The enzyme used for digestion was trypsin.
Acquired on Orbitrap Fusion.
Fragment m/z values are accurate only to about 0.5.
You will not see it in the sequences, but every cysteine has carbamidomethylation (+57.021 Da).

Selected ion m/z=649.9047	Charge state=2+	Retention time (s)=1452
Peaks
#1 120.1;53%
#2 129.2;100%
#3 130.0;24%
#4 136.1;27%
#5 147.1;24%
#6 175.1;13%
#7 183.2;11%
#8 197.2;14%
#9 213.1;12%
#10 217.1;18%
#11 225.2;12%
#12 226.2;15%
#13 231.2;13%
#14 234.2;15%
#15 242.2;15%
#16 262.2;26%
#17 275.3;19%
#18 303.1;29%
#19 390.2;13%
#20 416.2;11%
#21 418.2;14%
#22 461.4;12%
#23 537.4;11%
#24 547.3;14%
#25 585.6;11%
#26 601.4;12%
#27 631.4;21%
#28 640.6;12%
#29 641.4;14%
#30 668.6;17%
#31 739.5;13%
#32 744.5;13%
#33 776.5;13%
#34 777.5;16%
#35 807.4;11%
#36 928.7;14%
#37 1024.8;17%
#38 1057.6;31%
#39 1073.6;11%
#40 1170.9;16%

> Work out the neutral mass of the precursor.
1297.795 Da, calculated as (m/z − 1.00728) × 2.

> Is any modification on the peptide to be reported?
No.

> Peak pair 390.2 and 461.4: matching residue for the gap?
The peaks are 71.2 apart, matching alanine (A) with residue mass 71.0.

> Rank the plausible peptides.
1) KLEALLAVADKK - 99%

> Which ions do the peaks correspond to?
- 129.2: y1-H2O
- 147.1: y1
- 225.2: b2-NH3
- 242.2: b2
- 275.3: y2
- 390.2: y3
- 461.4: y4
- 537.4: b5-H2O
- 631.4: y6
- 668.6: b6
- 739.5: b7
- 744.5: y7
- 928.7: y9
- 1024.8: b10
- 1057.6: y10
- 1170.9: y11